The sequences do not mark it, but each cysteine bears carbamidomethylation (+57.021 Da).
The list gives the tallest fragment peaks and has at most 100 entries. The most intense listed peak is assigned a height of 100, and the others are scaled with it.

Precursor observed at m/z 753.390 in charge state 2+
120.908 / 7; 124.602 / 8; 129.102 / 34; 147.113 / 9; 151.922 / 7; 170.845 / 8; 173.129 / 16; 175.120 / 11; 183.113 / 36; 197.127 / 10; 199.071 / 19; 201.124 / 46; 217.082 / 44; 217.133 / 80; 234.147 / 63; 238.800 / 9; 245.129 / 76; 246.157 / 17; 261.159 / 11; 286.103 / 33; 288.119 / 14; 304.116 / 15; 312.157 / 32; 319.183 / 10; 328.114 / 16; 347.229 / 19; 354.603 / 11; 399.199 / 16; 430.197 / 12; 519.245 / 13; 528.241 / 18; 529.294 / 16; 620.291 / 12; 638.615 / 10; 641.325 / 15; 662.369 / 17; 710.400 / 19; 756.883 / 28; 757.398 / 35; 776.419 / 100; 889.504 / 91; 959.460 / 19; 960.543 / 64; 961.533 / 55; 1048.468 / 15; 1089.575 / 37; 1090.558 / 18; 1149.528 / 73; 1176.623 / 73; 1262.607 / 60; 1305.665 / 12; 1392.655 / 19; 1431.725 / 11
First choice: LSESEALNDSLISK
Estimated confidence: 0.99
Calculated monoisotopic mass: 1504.7621 Da
Bond coverage: 10 of 13
Organism: Trichoplusia ni
Observed mass: 1504.765 Da
Ions assigned:
| m/z | ion |
|---|---|
| 776.419 | y7 |
| 889.504 | y8 |
| 1176.623 | y11 |
| 960.543 | y9 |
| 234.147 | y2 |
| 201.124 | b2 |
| 217.082 | int. SE |
| 1089.575 | y10 |
| 183.113 | b2-H2O |
| 129.102 | y1-H2O |
| 286.103 | int. SES-H2O |
| 312.157 | b3-H2O |
| 347.229 | y3 |
| 199.071 | int. SE-H2O |
| 528.241 | b5-H2O |
| 662.369 | y6 |
| 173.129 | a2 |
| 304.116 | int. SES |
| 288.119 | int. SEA |
| 1305.665 | y12 |
| 430.197 | int. LNDS |
| 147.113 | y1 |

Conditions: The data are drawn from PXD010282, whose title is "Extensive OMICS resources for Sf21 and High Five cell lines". Organisms in this study: Spodoptera frugiperda and Trichoplusia ni. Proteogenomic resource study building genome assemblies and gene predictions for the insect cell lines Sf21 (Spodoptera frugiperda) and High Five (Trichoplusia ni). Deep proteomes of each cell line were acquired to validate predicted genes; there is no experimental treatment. Recorded for this sample: strain: High Five; material: cells; extract: tryptic peptides, high pH reversed-phase prefractionated; method: MaxQuant Andromeda peak list, HCD FTMS. Digestion enzyme: trypsin. Fragment peaks have been charge-reduced to 1+ wherever their charge could be determined.